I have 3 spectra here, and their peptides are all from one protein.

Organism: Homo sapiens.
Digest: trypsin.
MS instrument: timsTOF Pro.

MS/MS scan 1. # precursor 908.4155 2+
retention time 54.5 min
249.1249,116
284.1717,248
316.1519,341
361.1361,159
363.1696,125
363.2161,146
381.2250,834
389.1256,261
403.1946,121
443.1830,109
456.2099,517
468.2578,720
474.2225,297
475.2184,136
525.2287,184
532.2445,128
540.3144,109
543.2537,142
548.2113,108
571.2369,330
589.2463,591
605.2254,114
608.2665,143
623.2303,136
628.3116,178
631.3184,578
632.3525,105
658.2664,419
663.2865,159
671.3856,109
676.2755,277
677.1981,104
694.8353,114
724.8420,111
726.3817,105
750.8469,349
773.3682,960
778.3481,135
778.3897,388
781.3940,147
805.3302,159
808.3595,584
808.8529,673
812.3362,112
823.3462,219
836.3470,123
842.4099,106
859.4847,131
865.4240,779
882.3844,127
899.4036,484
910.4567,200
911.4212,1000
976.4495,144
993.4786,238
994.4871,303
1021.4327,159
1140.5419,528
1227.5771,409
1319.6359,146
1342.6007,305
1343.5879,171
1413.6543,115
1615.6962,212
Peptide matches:
* SLDSADSFQSFYSPHK | 0.99
Assignments: 284.1717 y2, 316.1519 b3, 361.1361 internal SADS, 363.2161 y3-18, 381.2250 y3, 456.2099 b5-18, 468.2578 y4, 474.2225 b5, 571.2369 b6-18, 589.2463 b6, 631.3184 y5, 658.2664 b7-18, 663.2865 y11-17^2, 676.2755 b7, 750.8469 y13^2, 778.3897 y6, 805.3302 b8-18, 808.3595 y14^2, 823.3462 b8, 865.4240 y7, 899.4036 p-18^2, 976.4495 y8-17, 993.4786 y8, 1140.5419 y9, 1227.5771 y10, 1342.6007 y11, 1413.6543 y12, 1615.6962 y14

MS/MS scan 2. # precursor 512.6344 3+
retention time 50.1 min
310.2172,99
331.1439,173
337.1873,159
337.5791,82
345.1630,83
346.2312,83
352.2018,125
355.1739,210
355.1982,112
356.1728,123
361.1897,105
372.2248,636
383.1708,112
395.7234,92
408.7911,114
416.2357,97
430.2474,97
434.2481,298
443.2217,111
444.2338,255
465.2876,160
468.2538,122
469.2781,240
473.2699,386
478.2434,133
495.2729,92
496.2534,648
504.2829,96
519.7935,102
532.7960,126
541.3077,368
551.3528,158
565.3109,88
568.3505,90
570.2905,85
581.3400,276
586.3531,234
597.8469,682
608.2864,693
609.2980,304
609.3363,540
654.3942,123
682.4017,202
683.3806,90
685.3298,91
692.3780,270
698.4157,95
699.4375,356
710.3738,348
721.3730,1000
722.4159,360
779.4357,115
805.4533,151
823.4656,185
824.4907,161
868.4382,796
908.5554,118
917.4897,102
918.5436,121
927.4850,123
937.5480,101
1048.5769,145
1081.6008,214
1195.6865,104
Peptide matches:
* EVLIGSTHILTPQK | 0.99
Assignments: 355.1982 y3-17, 372.2248 y3, 383.1708 internal GSTH, 469.2781 y8^2, 473.2699 y4, 504.2829 y9-17^2, 532.7960 y10-17^2, 541.3077 y10^2, 568.3505 y5-18, 581.3400 b6-18, 586.3531 y5, 597.8469 y11^2, 654.3942 y12^2, 682.4017 y6-17, 699.4375 y6, 937.5480 y8, 1081.6008 y10

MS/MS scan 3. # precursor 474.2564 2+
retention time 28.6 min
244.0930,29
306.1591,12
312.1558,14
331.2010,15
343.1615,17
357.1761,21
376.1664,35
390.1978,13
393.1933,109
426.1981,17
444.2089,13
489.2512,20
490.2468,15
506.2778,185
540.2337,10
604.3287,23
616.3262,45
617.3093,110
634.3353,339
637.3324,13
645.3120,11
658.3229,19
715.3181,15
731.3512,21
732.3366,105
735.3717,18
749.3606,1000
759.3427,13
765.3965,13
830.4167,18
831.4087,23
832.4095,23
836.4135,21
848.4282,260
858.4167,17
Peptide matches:
* VVDQLSMR | 0.99
Assignments: 244.0930 internal DQ, 306.1591 y2, 343.1615 internal VDQ, 357.1761 internal DQL, 376.1664 y3-17, 393.1933 y3, 444.2089 internal DQLS, 489.2512 y4-17, 506.2778 y4, 616.3262 y5-18, 617.3093 y5-17, 634.3353 y5, 731.3512 y6-18, 732.3366 y6-17, 749.3606 y6, 830.4167 y7-18, 831.4087 y7-17, 832.4095 y7-17+i, 848.4282 y7

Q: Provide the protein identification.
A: Syntaxin-binding protein 1 (STXBP1, P61764).

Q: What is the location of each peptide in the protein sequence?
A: VVDQLSMR (32-39), SLDSADSFQSFYSPHK (146-161), EVLIGSTHILTPQK (564-577).

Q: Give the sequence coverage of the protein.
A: Out of 594 residues, 38; that is 6%.